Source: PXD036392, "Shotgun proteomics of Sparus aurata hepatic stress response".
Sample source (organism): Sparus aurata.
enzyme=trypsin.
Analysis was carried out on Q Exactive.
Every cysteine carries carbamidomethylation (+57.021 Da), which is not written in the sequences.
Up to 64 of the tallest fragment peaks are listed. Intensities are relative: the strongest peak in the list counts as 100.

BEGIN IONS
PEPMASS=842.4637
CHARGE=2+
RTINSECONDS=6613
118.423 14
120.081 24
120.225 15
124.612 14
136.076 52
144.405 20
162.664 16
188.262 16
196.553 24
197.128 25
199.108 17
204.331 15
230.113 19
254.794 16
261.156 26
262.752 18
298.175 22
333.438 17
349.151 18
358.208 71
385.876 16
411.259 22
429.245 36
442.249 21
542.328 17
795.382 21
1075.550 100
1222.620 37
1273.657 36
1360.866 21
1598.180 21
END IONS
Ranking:
* TPVLDFNNQLLAPGGK | good
Modifications: none | Precursor mass error: +8.1 ppm | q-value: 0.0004 | From protein: Eukaryotic translation initiation factor 4 gamma 1 (EIF4G1, A0A671XZG8) | Location: 1203-1218 | Protein's organism: Sparus aurata | Neutral mass: 1682.913 Da | Residues the ladder does not order: T1-P2, D5-L10, G14-K16
Assigned peaks: {"y3": 261.156, "y4": 358.208, "y5": 429.245, "y6": 542.328, "y12": 1273.657, "b2": 199.108, "b3": 298.175, "b4": 411.259, "F immonium": 120.081}